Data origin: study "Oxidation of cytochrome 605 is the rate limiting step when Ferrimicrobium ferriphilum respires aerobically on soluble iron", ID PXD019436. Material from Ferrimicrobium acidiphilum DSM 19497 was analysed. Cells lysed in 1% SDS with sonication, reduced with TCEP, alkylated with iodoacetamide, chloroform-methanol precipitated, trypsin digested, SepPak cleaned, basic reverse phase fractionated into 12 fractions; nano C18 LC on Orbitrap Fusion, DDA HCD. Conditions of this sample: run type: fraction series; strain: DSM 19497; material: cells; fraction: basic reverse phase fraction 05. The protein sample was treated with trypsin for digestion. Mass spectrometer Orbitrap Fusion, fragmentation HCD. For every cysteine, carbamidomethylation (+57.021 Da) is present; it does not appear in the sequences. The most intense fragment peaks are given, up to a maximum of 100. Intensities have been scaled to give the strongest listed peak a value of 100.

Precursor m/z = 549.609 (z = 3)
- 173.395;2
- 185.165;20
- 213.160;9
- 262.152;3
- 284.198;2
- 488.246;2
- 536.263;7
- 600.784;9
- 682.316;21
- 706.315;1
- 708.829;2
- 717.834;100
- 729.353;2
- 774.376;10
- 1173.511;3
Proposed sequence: VIAYEGREPGSPESR (near certain, 99%)
Elemental formula: C70H111N21O25
Theoretical neutral mass: 1645.8060 Da
Matched intensity: 97%
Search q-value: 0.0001
Organism: Ferrimicrobium acidiphilum
Fragment matches: a2 at 185.165, b2 at 213.160, y2 at 262.152, b3 at 284.198, y4 at 488.246, y10++ at 536.263, y11++ at 600.784, y12++ at 682.316, y13-H2O++ at 708.829, y13++ at 717.834, y7 at 729.353, y14++ at 774.376